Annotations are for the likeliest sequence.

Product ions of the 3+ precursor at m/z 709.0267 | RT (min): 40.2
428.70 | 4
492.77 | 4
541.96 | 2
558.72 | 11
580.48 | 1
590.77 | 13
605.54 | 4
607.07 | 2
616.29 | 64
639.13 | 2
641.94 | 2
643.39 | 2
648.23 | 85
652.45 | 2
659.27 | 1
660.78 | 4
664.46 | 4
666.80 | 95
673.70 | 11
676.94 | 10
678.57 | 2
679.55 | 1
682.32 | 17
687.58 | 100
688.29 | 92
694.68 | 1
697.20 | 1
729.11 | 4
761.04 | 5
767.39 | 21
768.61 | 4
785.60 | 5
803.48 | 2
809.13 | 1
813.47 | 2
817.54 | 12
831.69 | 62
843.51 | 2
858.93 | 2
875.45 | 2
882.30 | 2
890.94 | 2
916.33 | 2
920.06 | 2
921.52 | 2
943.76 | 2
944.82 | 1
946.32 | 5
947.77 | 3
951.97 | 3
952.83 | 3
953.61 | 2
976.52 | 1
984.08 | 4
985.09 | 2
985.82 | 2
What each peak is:
| m/z | ion |
|---|---|
| 605.54 | y5 |
| 831.69 | y7 +PE |
| 767.39 | y11++ |
| 590.77 | b6++ |
| 648.23 | b7++ +D |
| 761.04 | b9++ +PE |
| 947.77 | b12++ +LM(+15.99)L |
| 687.58 | b8-H2O++ |
| 817.54 | y12++ or b10++ |
Top hit: (+229.16)-M(+15.99)DTNK(+229.16)DDPELM(+15.99)LGR, 0.90
Mods: a TMT 6/10/11-plex tag on the N-terminus, oxidation on M1, a TMT 6/10/11-plex tag on K5 and oxidation on M11; Elemental formula: C82[13C]8H151N21[15N]2O31S2; Calculated monoisotopic mass: 2124.0597 Da; Error: -0.7 ppm; Matched intensity: 44%; Backbone bonds with an ion: 5 of 13; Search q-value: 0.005; Organism: Homo sapiens; Observed mass: 2124.058 Da

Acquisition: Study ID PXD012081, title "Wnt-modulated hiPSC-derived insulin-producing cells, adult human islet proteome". Sample source (organism): Homo sapiens. Conditions of this sample: run type: fraction series; material: hiPSC-derived pancreatic endocrine cells and adult pancreatic islets (mixed in TMT pool); extract: basic pH reversed-phase peptide fraction. Digestion protease: trypsin. Fragmentation by CID; spectra measured on Orbitrap Fusion. Expect fragment mass errors of up to 0.5 m/z.